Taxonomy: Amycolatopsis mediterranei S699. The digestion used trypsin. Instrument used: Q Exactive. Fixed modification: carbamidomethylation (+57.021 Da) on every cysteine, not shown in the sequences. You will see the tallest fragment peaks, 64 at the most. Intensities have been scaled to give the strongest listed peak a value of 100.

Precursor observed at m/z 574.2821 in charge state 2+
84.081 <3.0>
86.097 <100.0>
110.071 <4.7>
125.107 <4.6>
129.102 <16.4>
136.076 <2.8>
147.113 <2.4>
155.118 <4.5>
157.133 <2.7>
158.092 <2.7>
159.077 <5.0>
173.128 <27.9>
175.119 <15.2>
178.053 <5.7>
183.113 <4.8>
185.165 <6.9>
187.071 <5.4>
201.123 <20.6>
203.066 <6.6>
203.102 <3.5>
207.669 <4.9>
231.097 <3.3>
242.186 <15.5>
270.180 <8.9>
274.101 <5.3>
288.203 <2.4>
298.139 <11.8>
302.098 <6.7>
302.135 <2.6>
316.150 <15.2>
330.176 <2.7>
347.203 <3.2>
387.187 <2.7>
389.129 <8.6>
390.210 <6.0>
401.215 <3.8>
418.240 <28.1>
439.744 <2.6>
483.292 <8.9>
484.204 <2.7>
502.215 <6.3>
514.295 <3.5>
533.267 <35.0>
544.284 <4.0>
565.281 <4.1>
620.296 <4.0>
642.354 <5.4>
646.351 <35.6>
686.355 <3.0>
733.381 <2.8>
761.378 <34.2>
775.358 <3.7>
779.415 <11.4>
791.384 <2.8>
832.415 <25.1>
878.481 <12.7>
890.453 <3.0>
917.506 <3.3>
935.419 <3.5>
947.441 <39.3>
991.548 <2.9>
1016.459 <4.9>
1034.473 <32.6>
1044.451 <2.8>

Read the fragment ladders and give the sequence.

The precursor m/z of 574.2821 at charge 2+ translates to a neutral mass of 1146.550 Da.

y ladder (C-terminus first), start = water + proton (19.018):
y1 175.119: +156.101 = R
y3 347.203: +172.084 = perhaps A + T (order unknown)
y4 418.240: +71.037 = A
y5 533.267: +115.027 = D
y6 646.351: +113.084 = L/I
y7 761.378: +115.027 = D
y8 832.415: +71.037 = A
y9 947.441: +115.026 = D
y10 1034.473: +87.032 = S
MH+ exceeds the last y ion by 113.08, corresponding to L/I

The b series is read from the N-terminus and starts from a proton (1.007):
b2 201.123: +200.116 = perhaps L/I + S, or T + V (order unknown)
b3 316.150: +115.027 = D
b4 387.187: +71.037 = A
b5 502.215: +115.028 = D

What the steps support is LSDADLDA{172.084}R; they leave the rest open. Each L may be isoleucine.

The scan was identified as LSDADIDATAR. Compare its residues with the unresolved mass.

172.084 Da is TA, whose residues add up to 172.085.
Total: 1146.552 Da calculated, 1146.550 Da from the precursor.

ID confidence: 0.99
Annotated peaks:
86.10 imm L/I
158.09 y1-NH3
159.08 internal DA-CO
173.13 a2
175.12 y1
183.11 b2-H2O
187.07 internal DA
201.12 b2
203.07 internal SD
274.10 internal SDA
298.14 b3-H2O
302.10 internal DAD
316.15 b3
330.18 y3-NH3
347.20 y3
387.19 b4
389.13 internal SDAD
401.22 y4-NH3
418.24 y4
484.20 b5-H2O
502.22 b5
533.27 y5
565.28 prec-H2O²⁺
646.35 y6
761.38 y7
832.42 y8
947.44 y9
1016.46 y10-H2O
1034.47 y10
Likely co-fragmented peptide: TEALLTESQR, charge 2, m/z 574.30; its peaks: b2 231.10, b3 302.14, y3 390.21, y5 620.30, y6 733.38, y8 917.51